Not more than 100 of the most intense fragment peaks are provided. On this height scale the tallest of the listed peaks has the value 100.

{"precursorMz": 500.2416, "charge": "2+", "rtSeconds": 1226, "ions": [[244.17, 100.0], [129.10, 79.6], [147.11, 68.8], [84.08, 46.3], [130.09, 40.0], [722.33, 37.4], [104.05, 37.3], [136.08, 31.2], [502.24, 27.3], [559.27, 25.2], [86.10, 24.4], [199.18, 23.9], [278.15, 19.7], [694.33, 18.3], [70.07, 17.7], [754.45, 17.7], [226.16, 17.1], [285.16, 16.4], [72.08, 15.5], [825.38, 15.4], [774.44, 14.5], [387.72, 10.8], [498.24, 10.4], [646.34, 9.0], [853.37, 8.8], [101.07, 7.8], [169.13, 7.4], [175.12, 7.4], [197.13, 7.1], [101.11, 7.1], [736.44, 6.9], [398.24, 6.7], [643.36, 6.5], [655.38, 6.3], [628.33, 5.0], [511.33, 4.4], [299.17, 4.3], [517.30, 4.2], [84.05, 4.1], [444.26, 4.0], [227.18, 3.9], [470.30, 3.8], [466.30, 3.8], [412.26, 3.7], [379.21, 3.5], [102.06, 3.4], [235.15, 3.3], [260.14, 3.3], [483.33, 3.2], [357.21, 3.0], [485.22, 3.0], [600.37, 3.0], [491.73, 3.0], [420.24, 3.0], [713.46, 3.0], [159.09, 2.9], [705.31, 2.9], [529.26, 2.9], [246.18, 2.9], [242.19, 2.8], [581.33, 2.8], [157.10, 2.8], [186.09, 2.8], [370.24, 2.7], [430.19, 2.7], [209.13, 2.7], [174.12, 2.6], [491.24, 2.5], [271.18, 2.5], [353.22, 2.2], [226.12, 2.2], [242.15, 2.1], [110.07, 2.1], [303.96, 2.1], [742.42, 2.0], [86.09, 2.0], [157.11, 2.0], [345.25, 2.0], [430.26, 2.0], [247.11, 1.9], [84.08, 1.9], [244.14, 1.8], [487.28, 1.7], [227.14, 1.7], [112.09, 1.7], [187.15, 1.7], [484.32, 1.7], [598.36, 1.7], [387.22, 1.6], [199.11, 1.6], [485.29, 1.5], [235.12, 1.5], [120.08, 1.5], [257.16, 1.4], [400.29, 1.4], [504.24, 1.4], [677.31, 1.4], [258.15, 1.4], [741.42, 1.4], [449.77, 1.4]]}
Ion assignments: y1 (147.11), y2 (278.15), y4 (498.24), b3 (387.22), b4 (502.24), b5 (559.27), b6 (722.33), b7 (853.37), y1-H2O (129.10), y1-NH3 (130.09), y2-H2O (260.14), b4-NH3 (485.22), a6 (694.33), a7 (825.38), precursor-H2O++ (491.24), precursor-NH3++ (491.73), immonium V (72.08), immonium K-NH3 (84.08), immonium K (101.11), immonium M (104.05), immonium R-NH3 (112.09), immonium Y (136.08)
Interpretation: RMVDGYMK - near certain
Chemical formula: C42H70N12O12S2
Calculated monoisotopic mass: 998.4678 Da
Precursor mass error: +0.9 ppm
Intensity explained: 52%
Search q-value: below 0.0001
Protein's organism: Mus musculus
Measured neutral mass: 998.469 Da
Likely co-fragmented peptide: VGQLLKDPK [z=2] - b2 (157.10), y2 (244.17), b3 (285.16), b4 (398.24), y4 (487.28), y6 (713.46), b7 (754.45)

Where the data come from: The sample under study is from Mus musculus. Proteins were digested with trypsin. Note that the data were acquired on Q Exactive HF with HCD fragmentation.